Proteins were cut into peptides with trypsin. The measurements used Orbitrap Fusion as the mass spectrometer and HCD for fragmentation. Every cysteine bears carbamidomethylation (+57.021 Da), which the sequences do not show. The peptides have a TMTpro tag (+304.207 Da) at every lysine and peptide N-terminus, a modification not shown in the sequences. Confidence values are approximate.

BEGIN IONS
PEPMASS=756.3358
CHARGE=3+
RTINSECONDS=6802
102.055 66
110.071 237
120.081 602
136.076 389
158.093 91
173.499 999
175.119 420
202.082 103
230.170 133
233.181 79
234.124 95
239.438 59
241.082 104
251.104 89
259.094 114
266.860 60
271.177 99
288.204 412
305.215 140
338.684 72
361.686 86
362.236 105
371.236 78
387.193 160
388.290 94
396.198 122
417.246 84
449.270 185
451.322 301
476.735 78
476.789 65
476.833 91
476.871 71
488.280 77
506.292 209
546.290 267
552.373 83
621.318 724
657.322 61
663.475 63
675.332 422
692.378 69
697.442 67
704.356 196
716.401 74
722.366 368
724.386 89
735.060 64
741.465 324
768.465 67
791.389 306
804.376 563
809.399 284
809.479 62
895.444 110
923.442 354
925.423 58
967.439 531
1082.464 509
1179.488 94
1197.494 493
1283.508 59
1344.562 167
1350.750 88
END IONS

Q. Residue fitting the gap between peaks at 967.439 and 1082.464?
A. With a residue mass of 115.027, aspartate (D) matches the gap of 115.025.

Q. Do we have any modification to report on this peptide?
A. No modification to report.

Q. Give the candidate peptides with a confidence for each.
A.
1. GSGDTSNFDDYEEEEIR | 0.99

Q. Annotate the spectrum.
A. 102.055 is immonium E, 120.081 is immonium F, 136.076 is immonium Y, 158.093 is y1-NH3, 175.119 is y1, 202.082 is int. SN, 241.082 is int. EE-H2O, 259.094 is int. EE, 271.177 is y2-NH3, 288.204 is y2, 305.215 is intact tag, 362.236 is b1, 417.246 is y3, 449.270 is b2, 488.280 is b3-H2O, 506.292 is b3, 546.290 is y4, 621.318 is b4, 657.322 is y5-H2O, 675.332 is y5, 704.356 is b5-H2O, 722.366 is b5, 791.389 is b6-H2O, 804.376 is y6, 809.399 is b6, 895.444 is a7, 923.442 is b7, 967.439 is y7, 1082.464 is y8, 1179.488 is y9-H2O, 1197.494 is y9, 1344.562 is y10

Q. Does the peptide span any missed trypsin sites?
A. Count: 0.

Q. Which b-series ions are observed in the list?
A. b1, b2, b3, b4, b5, b6 and b7.

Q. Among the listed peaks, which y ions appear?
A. y1, y2, y3, y4, y5, y6, y7, y8, y9 and y10.

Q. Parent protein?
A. cAMP-dependent protein kinase catalytic subunit beta (Prkacb, P68181), residues 321 to 337.